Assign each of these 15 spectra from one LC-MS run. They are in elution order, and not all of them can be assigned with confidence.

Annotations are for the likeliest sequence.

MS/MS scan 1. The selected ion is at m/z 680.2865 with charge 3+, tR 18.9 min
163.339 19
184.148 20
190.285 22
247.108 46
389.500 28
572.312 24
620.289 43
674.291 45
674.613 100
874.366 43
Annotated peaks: 620.289 -> y6, 674.291 -> p-18^3+, 674.613 -> p-17^3+, 874.366 -> y16^2+
Best match: QYDEDGHTSEEKEGDATK - weak, 60%

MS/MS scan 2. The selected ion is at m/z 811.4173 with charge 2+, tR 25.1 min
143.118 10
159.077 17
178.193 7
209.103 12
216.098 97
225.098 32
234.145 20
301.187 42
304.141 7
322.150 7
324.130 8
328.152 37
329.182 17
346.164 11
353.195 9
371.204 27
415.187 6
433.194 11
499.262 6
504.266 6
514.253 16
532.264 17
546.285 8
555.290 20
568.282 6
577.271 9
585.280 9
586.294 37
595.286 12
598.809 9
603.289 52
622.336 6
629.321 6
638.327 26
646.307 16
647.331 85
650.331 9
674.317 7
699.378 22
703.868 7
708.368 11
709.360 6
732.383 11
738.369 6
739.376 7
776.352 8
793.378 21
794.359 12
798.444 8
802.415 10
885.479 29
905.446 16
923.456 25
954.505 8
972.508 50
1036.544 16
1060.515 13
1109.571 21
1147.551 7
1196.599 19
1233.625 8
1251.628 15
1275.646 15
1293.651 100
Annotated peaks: 159.077 -> b2, 216.098 -> b3, 225.098 -> internal-SH, 234.145 -> y2, 301.187 -> a4, 304.141 -> internal-PSH-18, 322.150 -> internal-PSH, 329.182 -> b4, 353.195 -> y3-18, 371.204 -> y3, 499.262 -> y4, 546.285 -> y10-18^2+, 555.290 -> y10^2+, 568.282 -> y5-18, 586.294 -> y5, 595.286 -> internal-PSHSSV, 598.809 -> y11^2+, 638.327 -> y12-18^2+, 647.331 -> y12^2+, 650.331 -> b7, 699.378 -> y6, 703.868 -> y13^2+, 732.383 -> y14^2+, 738.369 -> b15^2+, 798.444 -> y7, 802.415 -> p-18^2+, 885.479 -> y8, 905.446 -> b10-18, 923.456 -> b10, 954.505 -> y9-18, 972.508 -> y9, 1036.544 -> b11, 1109.571 -> y10, 1196.599 -> y11, 1233.625 -> b13-18, 1251.628 -> b13, 1275.646 -> y12-18, 1293.651 -> y12
Best match: SAGLPSHSSVISQHSK - very strong, 99%
Modified residues: none
Chemical formula: C68H112N22O24
Matched intensity: 72%
Backbone bonds with an ion: 14 of 15
Protein's organism: Homo sapiens

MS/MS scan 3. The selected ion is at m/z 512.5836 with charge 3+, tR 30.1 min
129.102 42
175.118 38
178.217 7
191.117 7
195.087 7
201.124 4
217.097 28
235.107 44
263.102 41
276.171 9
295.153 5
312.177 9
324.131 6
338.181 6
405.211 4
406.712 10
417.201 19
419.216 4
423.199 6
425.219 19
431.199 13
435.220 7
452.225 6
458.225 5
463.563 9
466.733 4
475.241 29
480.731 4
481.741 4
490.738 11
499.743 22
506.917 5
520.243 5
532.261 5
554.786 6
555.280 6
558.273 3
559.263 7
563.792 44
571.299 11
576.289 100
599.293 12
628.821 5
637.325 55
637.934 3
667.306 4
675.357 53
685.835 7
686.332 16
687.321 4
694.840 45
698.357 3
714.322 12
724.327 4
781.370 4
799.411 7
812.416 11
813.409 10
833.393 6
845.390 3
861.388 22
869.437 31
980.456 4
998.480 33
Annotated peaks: 175.118 -> y1, 195.087 -> internal-GH, 201.124 -> internal-VT, 235.107 -> a2, 263.102 -> b2, 276.171 -> internal-FK, 295.153 -> y2-17, 312.177 -> y2, 324.131 -> internal-EGH, 338.181 -> y5^2+, 405.211 -> internal-FKE, 406.712 -> y6^2+, 423.199 -> internal-EGHV, 425.219 -> y10^3+, 431.199 -> b7^2+, 435.220 -> y7^2+, 452.225 -> internal-KEGH, 463.563 -> y11^3+, 475.241 -> y3, 480.731 -> b8^2+, 490.738 -> y8-18^2+, 499.743 -> y8^2+, 520.243 -> internal-DFKE, 554.786 -> y9-18^2+, 555.280 -> y9-17^2+, 558.273 -> y4-18, 559.263 -> y4-17, 563.792 -> y9^2+, 576.289 -> y4, 637.325 -> y10^2+, 667.306 -> b5, 675.357 -> y5, 685.835 -> y11-18^2+, 694.840 -> y11^2+, 724.327 -> b6, 812.416 -> y6, 833.393 -> a7, 861.388 -> b7, 869.437 -> y7, 998.480 -> y8
Best match: FDFKEGHVTYHR - very strong, 99%
Modified residues: none
Chemical formula: C71H98N20O19
Matched intensity: 77%
Backbone bonds with an ion: 11 of 11
Protein's organism: Homo sapiens

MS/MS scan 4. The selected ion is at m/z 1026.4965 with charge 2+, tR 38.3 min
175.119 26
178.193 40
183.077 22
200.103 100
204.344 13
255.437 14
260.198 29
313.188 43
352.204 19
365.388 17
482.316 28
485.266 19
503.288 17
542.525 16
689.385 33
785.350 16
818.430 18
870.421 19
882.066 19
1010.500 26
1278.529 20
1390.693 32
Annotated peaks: 183.077 -> b2-17, 200.103 -> b2, 260.198 -> y2, 313.188 -> b3, 485.266 -> y4-18, 503.288 -> y4, 689.385 -> y6, 818.430 -> y7, 870.421 -> y15^2+, 1390.693 -> y12
Best match: AQLADYSDQNKESVQDLK - strong, 90%
Modified residues: none
Chemical formula: C86H138N24O34
Matched intensity: 56%
Backbone bonds with an ion: 7 of 17
Protein's organism: Homo sapiens

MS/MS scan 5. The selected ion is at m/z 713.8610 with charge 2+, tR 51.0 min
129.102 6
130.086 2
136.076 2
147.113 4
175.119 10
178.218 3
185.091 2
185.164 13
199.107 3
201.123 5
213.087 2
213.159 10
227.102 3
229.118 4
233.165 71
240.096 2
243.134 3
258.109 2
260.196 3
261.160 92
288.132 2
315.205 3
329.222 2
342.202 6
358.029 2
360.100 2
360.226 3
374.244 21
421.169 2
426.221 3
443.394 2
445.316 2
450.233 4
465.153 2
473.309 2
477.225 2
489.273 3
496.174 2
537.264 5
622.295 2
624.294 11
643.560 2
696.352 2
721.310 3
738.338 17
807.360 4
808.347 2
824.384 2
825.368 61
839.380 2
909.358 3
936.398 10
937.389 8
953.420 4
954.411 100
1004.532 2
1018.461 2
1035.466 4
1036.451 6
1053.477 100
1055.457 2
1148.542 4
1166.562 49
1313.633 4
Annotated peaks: 175.119 -> y1, 185.164 -> internal-IV-28, 201.123 -> internal-VE-28, 213.159 -> internal-IV, 229.118 -> internal-VE, 233.165 -> a2, 261.160 -> b2, 342.202 -> internal-IVE, 360.226 -> internal-FIV, 374.244 -> b3, 445.316 -> a4, 450.233 -> y4, 473.309 -> b4, 489.273 -> internal-FIVE, 537.264 -> y5, 624.294 -> y6, 721.310 -> y7-17, 738.338 -> y7, 807.360 -> y8-18, 808.347 -> y8-17, 825.368 -> y8, 936.398 -> y9-18, 937.389 -> y9-17, 954.411 -> y9, 1035.466 -> y10-18, 1036.451 -> y10-17, 1053.477 -> y10, 1148.542 -> y11-18, 1166.562 -> y11, 1313.633 -> y12
Best match: LFIVESNSSSSTR - very strong, 99%
Modified residues: none
Chemical formula: C60H99N17O23
Matched intensity: 88%
Backbone bonds with an ion: 10 of 12
Protein's organism: Homo sapiens

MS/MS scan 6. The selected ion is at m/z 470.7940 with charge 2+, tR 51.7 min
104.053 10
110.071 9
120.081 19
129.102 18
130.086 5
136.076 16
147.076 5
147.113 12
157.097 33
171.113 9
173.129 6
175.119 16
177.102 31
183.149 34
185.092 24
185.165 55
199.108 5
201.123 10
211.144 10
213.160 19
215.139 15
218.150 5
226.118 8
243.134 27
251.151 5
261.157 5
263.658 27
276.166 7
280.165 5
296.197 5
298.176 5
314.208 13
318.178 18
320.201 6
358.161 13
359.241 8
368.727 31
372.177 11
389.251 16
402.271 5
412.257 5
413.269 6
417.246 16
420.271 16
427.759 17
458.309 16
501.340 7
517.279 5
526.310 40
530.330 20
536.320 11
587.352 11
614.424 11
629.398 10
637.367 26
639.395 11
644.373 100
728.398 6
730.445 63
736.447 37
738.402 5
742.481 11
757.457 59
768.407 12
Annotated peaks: 129.102 -> y1-18, 130.086 -> y1-17, 147.113 -> y1, 171.113 -> a2, 199.108 -> b2, 201.123 -> y2-17, 218.150 -> y2, 314.208 -> y3-17, 402.271 -> y4, 420.271 -> y8^2+, 501.340 -> y5, 614.424 -> y6, 742.481 -> y7
Best match: TPQIVALAK - strong, 90%
Modified residues: none
Chemical formula: C43H77N11O12
Matched intensity: 12%
Backbone bonds with an ion: 7 of 8
Another precursor seems to contribute: SPLGEVAIR (2+), giving 175.119 -> y1, 185.092 -> b2, 298.176 -> b3, 359.241 -> y3, 458.309 -> y4, 587.352 -> y5, 644.373 -> y6, 757.457 -> y7

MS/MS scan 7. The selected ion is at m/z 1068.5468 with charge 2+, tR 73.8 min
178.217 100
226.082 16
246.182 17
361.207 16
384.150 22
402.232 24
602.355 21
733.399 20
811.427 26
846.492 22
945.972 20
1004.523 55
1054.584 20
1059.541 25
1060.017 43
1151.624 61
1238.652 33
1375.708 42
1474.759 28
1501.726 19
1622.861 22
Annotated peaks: 226.082 -> b2-18, 246.182 -> y2, 361.207 -> y3, 384.150 -> b4-18, 602.355 -> y5, 733.399 -> y6, 811.427 -> y14^2+, 846.492 -> y7, 945.972 -> b17^2+, 1054.584 -> y9, 1059.541 -> p-18^2+, 1060.017 -> p-17^2+, 1151.624 -> y10, 1238.652 -> y11, 1375.708 -> y12, 1474.759 -> y13
Best match: ENASIFVHSPHALMLQDVK - very strong, 99%
Modified residues: none
Chemical formula: C95H150N26O28S
Matched intensity: 66%
Backbone bonds with an ion: 11 of 18
Protein's organism: Homo sapiens

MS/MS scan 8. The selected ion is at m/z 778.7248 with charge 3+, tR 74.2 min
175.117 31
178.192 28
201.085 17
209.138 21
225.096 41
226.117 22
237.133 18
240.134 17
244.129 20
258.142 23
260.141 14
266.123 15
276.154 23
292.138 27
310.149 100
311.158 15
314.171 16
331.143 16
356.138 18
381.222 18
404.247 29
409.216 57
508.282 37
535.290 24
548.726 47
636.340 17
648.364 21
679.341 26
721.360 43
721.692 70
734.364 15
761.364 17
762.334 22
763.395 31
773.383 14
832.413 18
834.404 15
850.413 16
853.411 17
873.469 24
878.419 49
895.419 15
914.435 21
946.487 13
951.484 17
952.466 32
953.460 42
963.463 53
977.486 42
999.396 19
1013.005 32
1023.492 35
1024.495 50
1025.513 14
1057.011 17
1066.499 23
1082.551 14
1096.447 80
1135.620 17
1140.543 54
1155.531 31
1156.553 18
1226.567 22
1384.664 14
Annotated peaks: 258.142 -> y2-18, 276.154 -> y2, 292.138 -> b3-18, 310.149 -> b3, 381.222 -> a4, 404.247 -> y3, 409.216 -> b4, 508.282 -> b5, 535.290 -> y4, 636.340 -> b6, 648.364 -> y5, 679.341 -> b12^2+, 721.360 -> y18^3+, 721.692 -> y18^3+ isotope, 763.395 -> y6, 834.404 -> b8-18, 878.419 -> y7, 951.484 -> b9, 963.463 -> y16^2+, 977.486 -> y8, 1013.005 -> y17^2+, 1066.499 -> b10, 1140.543 -> y9
Best match: ATHVVQSEVDKYVDDIMKEK - very strong, 99%
Modified residues: none
Chemical formula: C101H164N26O35S
Matched intensity: 47%
Backbone bonds with an ion: 15 of 19
Protein's organism: Homo sapiens

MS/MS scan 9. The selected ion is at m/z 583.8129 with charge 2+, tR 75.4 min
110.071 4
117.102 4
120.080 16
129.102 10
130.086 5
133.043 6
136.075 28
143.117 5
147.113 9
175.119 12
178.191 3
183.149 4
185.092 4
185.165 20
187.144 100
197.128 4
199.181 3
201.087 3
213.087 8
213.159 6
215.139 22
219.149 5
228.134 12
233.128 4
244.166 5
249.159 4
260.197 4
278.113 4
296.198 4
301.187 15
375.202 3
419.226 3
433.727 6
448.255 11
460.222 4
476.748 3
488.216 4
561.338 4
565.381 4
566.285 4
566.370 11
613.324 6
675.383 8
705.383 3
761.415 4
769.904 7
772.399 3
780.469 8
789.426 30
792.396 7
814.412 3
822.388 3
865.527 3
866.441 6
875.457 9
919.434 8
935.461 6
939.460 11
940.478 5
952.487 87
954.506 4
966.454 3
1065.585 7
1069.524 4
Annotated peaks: 120.080 -> imm(F), 129.102 -> y1-18, 130.086 -> y1-17, 136.075 -> imm(Y), 147.113 -> y1, 187.144 -> a2, 197.128 -> b2-18, 215.139 -> b2, 228.134 -> internal-NL, 244.166 -> y2, 278.113 -> internal-YN, 301.187 -> y3, 375.202 -> internal-NLF, 448.255 -> y4, 476.748 -> y8^2+, 561.338 -> y5, 675.383 -> y6, 772.399 -> y7-17, 789.426 -> y7, 866.441 -> b7, 935.461 -> y8-17, 952.487 -> y8
Best match: TLYNNLFGPK - very strong, 99%
Modified residues: none
Chemical formula: C55H83N13O15
Matched intensity: 62%
Backbone bonds with an ion: 8 of 9
Protein's organism: Homo sapiens

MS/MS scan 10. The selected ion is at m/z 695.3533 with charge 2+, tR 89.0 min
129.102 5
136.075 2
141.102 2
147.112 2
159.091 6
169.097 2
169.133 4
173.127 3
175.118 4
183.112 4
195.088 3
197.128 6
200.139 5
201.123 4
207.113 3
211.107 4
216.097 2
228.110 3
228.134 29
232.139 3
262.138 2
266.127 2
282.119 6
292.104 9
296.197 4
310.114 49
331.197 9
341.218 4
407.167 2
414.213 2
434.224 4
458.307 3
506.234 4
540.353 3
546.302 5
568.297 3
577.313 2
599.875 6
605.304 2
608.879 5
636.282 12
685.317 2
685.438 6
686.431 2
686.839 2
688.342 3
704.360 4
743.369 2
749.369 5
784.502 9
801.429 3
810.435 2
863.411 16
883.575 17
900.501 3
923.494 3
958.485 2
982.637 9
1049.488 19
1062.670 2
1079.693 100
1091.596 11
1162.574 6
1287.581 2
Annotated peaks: 129.102 -> y1-18, 147.112 -> y1, 159.091 -> imm(W), 200.139 -> a2, 211.107 -> b2-17, 228.134 -> b2, 262.138 -> y2, 341.218 -> b3, 414.213 -> internal-NIW, 434.224 -> y4, 636.282 -> y6, 686.839 -> p-17^2+, 749.369 -> y7, 863.411 -> y8, 1049.488 -> y9, 1162.574 -> y10
Best match: LNIWNISDTADK - very strong, 99%
Modified residues: none
Chemical formula: C61H96N16O21
Matched intensity: 27%
Backbone bonds with an ion: 8 of 11
Protein's organism: Homo sapiens
Another precursor seems to contribute: DGHPVVVNILIGR (2+), giving 175.118 -> y1, 232.139 -> y2, 310.114 -> b3, 407.167 -> b4, 458.307 -> y4, 506.234 -> b5, 605.304 -> b6, 685.438 -> y6, 784.502 -> y7, 883.575 -> y8, 982.637 -> y9, 1079.693 -> y10

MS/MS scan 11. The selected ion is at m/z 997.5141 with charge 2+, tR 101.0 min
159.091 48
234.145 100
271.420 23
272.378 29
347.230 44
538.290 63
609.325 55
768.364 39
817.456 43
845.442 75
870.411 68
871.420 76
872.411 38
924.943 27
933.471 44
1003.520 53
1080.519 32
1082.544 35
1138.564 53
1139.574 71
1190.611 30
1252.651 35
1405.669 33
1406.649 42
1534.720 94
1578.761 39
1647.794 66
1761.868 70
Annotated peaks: 159.091 -> imm(W), 234.145 -> y2, 347.230 -> y3, 817.456 -> a7, 845.442 -> b7, 1003.520 -> b9, 1405.669 -> b12, 1534.720 -> b13, 1647.794 -> b14
Best match: YRESPLVSAWSEELISK - strong, 90%
Modified residues: none
Chemical formula: C90H140N22O29
Matched intensity: 39%
Backbone bonds with an ion: 6 of 16
Protein's organism: Homo sapiens

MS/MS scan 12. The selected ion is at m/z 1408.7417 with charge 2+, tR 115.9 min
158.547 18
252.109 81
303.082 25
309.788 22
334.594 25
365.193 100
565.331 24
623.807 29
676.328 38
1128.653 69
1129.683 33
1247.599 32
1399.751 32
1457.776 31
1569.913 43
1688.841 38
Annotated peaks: 252.109 -> b2, 365.193 -> b3, 1128.653 -> y11, 1247.599 -> b11, 1399.751 -> p-18^2+, 1569.913 -> y16, 1688.841 -> b16
Best match: NHLPQDSQDLVLGGDVPISSIQATIAK - weak, 60%

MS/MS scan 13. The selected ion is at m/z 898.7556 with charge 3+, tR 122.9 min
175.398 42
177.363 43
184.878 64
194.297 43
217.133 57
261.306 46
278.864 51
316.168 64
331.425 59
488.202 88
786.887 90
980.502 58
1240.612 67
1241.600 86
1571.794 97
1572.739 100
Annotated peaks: 488.202 -> b5, 1240.612 -> y11, 1571.794 -> y14
Best match: SPSTDIFDM[Oxidation]IPFSPISHQSSMPTR - weak, 60%

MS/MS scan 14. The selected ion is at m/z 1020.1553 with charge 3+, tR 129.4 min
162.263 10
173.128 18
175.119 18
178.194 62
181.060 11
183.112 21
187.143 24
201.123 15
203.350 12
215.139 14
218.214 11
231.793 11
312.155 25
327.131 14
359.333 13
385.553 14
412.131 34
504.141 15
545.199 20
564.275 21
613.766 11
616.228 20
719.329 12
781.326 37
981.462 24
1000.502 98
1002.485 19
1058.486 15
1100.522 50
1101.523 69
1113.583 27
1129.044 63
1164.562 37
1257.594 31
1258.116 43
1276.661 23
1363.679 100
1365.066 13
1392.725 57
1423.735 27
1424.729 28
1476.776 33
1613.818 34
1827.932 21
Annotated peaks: 173.128 -> a2, 175.119 -> y1, 183.112 -> b2-18, 201.123 -> b2, 312.155 -> b3-18, 545.199 -> internal-PTC[Carbamidomethyl]AD, 719.329 -> y5, 1000.502 -> y8, 1113.583 -> y9, 1129.044 -> y19^2+, 1164.562 -> y20^2+, 1257.594 -> y21^2+, 1363.679 -> y11, 1476.776 -> y12, 1613.818 -> y13, 1827.932 -> y15
Best match: VTESQWAPTC[Carbamidomethyl]ADVHISYLPLAHMFER - very strong, 99%
Modified residues: carbamidomethylation on C10
Chemical formula: C137H204N36O40S2
Matched intensity: 45%
Backbone bonds with an ion: 12 of 25
Protein's organism: Homo sapiens

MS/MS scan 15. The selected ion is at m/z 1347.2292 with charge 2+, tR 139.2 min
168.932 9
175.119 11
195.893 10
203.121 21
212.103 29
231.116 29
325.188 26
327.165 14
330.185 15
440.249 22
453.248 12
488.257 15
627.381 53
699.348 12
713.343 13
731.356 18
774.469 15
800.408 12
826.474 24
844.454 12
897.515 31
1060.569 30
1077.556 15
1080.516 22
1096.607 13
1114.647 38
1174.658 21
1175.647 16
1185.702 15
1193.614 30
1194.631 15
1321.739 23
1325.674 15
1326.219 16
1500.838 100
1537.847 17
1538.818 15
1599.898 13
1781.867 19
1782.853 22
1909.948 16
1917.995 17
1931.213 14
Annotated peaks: 327.165 -> internal-PTAG, 440.249 -> b5, 774.469 -> y7, 844.454 -> b9, 1114.647 -> y11, 1193.614 -> b12, 1500.838 -> y15, 1599.898 -> y16
Best match: IPTAGIYGASYVPFAAPATATIATLQK - strong, 90%
Modified residues: none
Chemical formula: C126H197N29O36
Matched intensity: 27%
Backbone bonds with an ion: 6 of 26
Protein's organism: Homo sapiens

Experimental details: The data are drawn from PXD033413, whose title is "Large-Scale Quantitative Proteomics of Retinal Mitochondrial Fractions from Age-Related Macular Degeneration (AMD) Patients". The sample was obtained from Homo sapiens. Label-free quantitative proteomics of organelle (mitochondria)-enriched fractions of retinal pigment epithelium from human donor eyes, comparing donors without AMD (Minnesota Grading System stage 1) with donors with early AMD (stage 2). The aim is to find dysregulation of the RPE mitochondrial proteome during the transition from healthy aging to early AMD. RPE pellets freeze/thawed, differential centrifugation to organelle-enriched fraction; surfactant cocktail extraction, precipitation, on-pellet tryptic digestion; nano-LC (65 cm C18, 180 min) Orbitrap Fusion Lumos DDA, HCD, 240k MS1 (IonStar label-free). Sample details: material: retinal pigment epithelium, organelle-enriched fraction; clinical group: no AMD (Minnesota Grading System stage 1). Digestion of the proteins employed trypsin. Instrument of acquisition: Orbitrap Fusion Lumos.